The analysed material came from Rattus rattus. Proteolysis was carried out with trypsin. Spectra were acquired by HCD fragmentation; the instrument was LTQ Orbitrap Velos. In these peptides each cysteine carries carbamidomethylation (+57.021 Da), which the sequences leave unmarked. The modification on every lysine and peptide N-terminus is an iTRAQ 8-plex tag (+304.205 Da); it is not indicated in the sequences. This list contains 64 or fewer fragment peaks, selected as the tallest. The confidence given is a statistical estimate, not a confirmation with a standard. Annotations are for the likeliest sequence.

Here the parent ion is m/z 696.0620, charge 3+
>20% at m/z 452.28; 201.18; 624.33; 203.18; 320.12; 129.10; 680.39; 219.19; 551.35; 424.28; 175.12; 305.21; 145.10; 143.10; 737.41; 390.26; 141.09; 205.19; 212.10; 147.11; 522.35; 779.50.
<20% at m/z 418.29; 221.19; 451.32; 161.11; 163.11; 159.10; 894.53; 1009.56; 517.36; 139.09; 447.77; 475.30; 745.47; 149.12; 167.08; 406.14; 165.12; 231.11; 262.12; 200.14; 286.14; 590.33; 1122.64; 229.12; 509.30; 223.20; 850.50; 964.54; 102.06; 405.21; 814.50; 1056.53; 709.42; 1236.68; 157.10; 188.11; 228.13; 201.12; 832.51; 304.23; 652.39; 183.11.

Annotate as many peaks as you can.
{"175.12": "y1 +R", "779.50": "y4 +TAK", "390.26": "y4++", "894.53": "y5 +D", "447.77": "y5++", "1009.56": "y6 +D", "1122.64": "y7 +I", "1236.68": "y8 +N", "452.28": "b1 +F", "509.30": "b2 +G", "624.33": "b3 +D", "737.41": "b4 +L", "850.50": "b5 +L", "964.54": "b6 +N", "424.28": "a1", "709.42": "a4", "286.14": "internal GDL", "305.21": "tag ion"}

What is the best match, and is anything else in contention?
FGDLLNIDDTAKR, very strong, 99%

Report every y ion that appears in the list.
y1, y4, y5, y6, y7 and y8.

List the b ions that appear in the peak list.
b1, b2, b3, b4, b5 and b6.